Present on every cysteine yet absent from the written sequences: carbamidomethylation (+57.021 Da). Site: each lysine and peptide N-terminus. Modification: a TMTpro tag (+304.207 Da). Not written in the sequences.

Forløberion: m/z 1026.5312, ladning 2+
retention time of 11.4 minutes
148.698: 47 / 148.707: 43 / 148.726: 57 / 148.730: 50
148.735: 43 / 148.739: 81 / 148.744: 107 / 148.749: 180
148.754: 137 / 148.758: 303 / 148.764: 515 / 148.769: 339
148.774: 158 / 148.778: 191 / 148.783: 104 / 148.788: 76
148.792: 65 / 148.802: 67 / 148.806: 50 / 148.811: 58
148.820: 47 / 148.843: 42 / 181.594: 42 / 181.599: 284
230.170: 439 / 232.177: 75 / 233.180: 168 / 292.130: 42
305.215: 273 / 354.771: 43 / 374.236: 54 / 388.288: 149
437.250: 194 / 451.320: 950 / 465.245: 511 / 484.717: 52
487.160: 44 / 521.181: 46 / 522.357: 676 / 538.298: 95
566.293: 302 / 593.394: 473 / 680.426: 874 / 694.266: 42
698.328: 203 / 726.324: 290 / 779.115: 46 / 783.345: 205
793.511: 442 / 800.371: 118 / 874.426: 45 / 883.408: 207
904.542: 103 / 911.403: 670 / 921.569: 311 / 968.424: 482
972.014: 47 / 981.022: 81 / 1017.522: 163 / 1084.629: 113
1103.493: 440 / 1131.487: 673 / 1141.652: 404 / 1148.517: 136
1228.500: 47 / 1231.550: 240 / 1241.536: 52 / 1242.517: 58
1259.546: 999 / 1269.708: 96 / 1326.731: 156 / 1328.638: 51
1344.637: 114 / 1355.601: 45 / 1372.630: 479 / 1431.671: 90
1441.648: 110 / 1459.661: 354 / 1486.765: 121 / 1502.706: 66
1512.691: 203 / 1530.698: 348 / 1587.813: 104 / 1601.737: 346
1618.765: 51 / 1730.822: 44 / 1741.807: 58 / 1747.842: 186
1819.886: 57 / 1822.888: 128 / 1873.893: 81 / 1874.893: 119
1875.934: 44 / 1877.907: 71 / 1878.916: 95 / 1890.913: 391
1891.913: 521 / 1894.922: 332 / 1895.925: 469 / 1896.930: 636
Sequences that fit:
- CTCGQGYQLSAAK	0.99
Modifications: only the fixed ones
Calculated monoisotopic mass: 2051.0425 Da
Protein match: Latent-transforming growth factor beta-binding protein 1 (Ltbp1, Q8CG19)
Protein's organism: Mus musculus
Order not fixed by the main ion series: none
Fragment matches: 292.130 internal-YQ, 305.215 cleaved tag, 437.250 a1, 451.320 y1, 465.245 b1, 522.357 y2, 538.298 a2, 566.293 b2, 593.394 y3, 680.426 y4, 698.328 a3, 726.324 b3, 783.345 b4, 793.511 y5, 883.408 a5, 904.542 y6-NH3, 911.403 b5, 921.569 y6, 968.424 b6, 1017.522 p-H2O(2+), 1084.629 y7, 1103.493 a7, 1131.487 b7, 1141.652 y8, 1231.550 a8, 1241.536 b8-H2O, 1242.517 b8-NH3, 1259.546 b8, 1269.708 y9, 1326.731 y10, 1344.637 a9, 1355.601 b9-NH3, 1372.630 b9, 1431.671 a10, 1441.648 b10-H2O, 1459.661 b10, 1486.765 y11, 1502.706 a11, 1512.691 b11-H2O, 1530.698 b11, 1587.813 y12, 1601.737 b12

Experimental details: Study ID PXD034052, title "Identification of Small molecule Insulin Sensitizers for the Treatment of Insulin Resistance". This sample is of Mus musculus origin. Sample conditions: multiplex: pooled TMTpro-16plex channels of mixed experimental conditions. Cleavage enzyme: trypsin. Instrument and fragmentation method: Orbitrap Eclipse, HCD.